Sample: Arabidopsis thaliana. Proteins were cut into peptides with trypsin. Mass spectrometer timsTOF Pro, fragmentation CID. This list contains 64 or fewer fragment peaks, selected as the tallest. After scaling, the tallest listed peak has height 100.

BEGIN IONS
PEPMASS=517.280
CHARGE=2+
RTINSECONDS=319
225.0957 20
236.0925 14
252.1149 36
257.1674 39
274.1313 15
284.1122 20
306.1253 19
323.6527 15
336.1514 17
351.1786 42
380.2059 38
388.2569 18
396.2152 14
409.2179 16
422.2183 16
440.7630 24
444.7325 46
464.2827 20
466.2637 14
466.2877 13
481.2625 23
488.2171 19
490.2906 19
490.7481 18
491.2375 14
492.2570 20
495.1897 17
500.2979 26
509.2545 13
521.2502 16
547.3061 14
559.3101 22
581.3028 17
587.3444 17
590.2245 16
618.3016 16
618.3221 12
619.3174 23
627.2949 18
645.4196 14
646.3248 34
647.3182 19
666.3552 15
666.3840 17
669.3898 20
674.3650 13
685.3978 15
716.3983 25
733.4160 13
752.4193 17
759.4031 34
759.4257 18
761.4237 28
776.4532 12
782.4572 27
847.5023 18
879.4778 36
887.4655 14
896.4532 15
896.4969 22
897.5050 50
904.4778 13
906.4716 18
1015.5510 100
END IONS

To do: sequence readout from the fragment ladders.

For precursor m/z 517.280 and charge 2+: neutral mass 1032.545 Da.

From a start of water plus a proton (19.018), the y ions read from the C-terminal end:
y? 388.2569: +369.2391 = an open gap
y? 782.4572: +394.2003 = an open gap
y? 896.4969: +114.0397 = N
From the final y ion to the whole peptide (MH+): 137.06 = H

b ladder, read from the N-terminal end, beginning with a proton (1.007):
b2 252.1149: +251.1076 = tentatively H + N, order unknown
b3 351.1786: +99.0637 = V
b4 422.2183: +71.0397 = A
b5 509.2545: +87.0362 = S
b7 759.4031: +250.1486 = tentatively H + L/I, order unknown
b8 887.4655: +128.0624 = Q
Spacing between the final b ion and MH+ minus water: 128.08 = K

Across the two ladders, b 509.2545 to the complement of y 388.2569: 137.05 = H
Across the two ladders, b 759.4031 to the complement of y 388.2569: 113.10 = L/I

HNVASHLQK is the matched peptide, and its calculated mass is 1032.546 Da. These steps cannot tell L from I.

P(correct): 0.99
Identified fragments: 252.1149 (b2), 323.6527 (b6(2+)), 351.1786 (b3), 380.2059 (b7(2+)), 388.2569 (y3), 422.2183 (b4), 491.2375 (b5-H2O), 509.2545 (b5), 666.3552 (y6-NH3), 759.4031 (b7), 782.4572 (y7), 879.4778 (y8-NH3), 887.4655 (b8), 896.4969 (y8)